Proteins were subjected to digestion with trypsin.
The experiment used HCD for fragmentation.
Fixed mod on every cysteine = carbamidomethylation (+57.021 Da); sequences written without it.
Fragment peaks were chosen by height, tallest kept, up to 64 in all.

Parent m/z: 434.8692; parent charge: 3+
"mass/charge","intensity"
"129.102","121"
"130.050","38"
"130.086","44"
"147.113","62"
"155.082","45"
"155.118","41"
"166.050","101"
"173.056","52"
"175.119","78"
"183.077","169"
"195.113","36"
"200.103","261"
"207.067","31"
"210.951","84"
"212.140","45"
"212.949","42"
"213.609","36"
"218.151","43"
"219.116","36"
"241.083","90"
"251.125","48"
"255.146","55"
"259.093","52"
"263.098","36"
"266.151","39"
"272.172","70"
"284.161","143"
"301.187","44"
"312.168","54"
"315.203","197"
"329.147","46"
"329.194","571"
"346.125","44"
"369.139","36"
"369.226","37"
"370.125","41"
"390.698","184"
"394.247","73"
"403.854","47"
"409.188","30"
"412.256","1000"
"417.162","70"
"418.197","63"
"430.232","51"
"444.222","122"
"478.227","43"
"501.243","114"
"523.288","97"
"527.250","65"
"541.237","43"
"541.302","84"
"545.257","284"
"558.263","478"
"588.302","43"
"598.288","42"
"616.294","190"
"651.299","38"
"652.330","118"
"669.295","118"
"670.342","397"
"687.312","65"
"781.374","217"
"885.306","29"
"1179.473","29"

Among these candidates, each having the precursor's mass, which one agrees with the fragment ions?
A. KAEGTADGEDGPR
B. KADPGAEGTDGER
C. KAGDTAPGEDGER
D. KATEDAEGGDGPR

The answer is D, KATEDAEGGDGPR.

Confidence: confident, 99%
Assigned peaks: y_1 = 175.119; y_4-H2O^2 = 213.609; y_5^2 = 251.125; y_2-NH3 = 255.146; y_2 = 272.172; b_3-NH3 = 284.161; b_3 = 301.187; y_3-NH3 = 312.168; y_3 = 329.194; internal TED = 346.125; internal ATED = 417.162; b_4 = 430.232; y_4 = 444.222; y_5 = 501.243; b_5-H2O = 527.250; y_6-NH3 = 541.237; b_5 = 545.257; y_6 = 558.263; a_6 = 588.302; b_6-H2O = 598.288; b_6 = 616.294; y_7-H2O = 669.295; y_7 = 687.312